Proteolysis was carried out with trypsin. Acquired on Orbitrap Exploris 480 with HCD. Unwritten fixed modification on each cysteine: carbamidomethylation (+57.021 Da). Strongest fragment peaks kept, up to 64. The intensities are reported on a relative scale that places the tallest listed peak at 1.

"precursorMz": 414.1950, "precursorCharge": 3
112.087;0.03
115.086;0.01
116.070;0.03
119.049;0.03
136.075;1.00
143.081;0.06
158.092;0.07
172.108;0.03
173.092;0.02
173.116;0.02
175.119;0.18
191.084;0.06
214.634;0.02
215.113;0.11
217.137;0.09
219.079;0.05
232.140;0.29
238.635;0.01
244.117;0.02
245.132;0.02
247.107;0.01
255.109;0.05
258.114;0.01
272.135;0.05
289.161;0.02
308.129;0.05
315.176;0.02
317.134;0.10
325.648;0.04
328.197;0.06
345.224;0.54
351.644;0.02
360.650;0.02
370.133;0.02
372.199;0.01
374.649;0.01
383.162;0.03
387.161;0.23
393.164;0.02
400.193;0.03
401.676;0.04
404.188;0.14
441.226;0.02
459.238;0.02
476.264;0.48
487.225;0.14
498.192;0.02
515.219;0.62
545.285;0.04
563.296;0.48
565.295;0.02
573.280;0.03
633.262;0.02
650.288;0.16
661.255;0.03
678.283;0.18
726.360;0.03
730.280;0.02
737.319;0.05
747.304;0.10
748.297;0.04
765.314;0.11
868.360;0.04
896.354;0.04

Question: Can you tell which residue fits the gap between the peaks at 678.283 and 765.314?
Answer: A difference of 87.031 is observed; it matches serine (S), residue mass 87.032.

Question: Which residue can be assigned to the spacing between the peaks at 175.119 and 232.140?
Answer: gap=57.021; residue=glycine (G); residue mass=57.021

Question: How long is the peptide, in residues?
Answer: Residue count: 10.

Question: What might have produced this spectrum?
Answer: DRDQYSMIGR [99%]

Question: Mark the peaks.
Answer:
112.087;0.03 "imm R-NH3"
115.086;0.01 "none"
116.070;0.03 "none"
119.049;0.03 "none"
136.075;1.00 "imm Y"
143.081;0.06 "none"
158.092;0.07 "y1-NH3"
172.108;0.03 "none"
173.092;0.02 "none"
173.116;0.02 "y3^2"
175.119;0.18 "y1"
191.084;0.06 "int(SM-CO)"
214.634;0.02 "none"
215.113;0.11 "y2-NH3"
217.137;0.09 "int(MI-CO)"
219.079;0.05 "int(SM)"
232.140;0.29 "y2"
238.635;0.01 "y4^2"
244.117;0.02 "none"
245.132;0.02 "int(MI)"
247.107;0.01 "none"
255.109;0.05 "b2-NH3"
258.114;0.01 "b4^2"
272.135;0.05 "b2"
289.161;0.02 "none"
308.129;0.05 "none"
315.176;0.02 "none"
317.134;0.10 "none"
325.648;0.04 "none"
328.197;0.06 "y3-NH3"
345.224;0.54 "y3"
351.644;0.02 "none"
360.650;0.02 "none"
370.133;0.02 "b3-NH3"
372.199;0.01 "none"
374.649;0.01 "b6-NH3^2"
383.162;0.03 "b6^2"
387.161;0.23 "b3"
393.164;0.02 "none"
400.193;0.03 "int(RDQ)"
401.676;0.04 "none"
404.188;0.14 "none"
441.226;0.02 "none"
459.238;0.02 "y4-NH3"
476.264;0.48 "y4"
487.225;0.14 "a4"
498.192;0.02 "b4-NH3"
515.219;0.62 "b4"
545.285;0.04 "y5-H2O"
563.296;0.48 "y5"
565.295;0.02 "none"
573.280;0.03 "none"
633.262;0.02 "none"
650.288;0.16 "a5"
661.255;0.03 "b5-NH3"
678.283;0.18 "b5"
726.360;0.03 "y6"
730.280;0.02 "none"
737.319;0.05 "a6"
747.304;0.10 "b6-H2O"
748.297;0.04 "none"
765.314;0.11 "b6"
868.360;0.04 "a7"
896.354;0.04 "b7"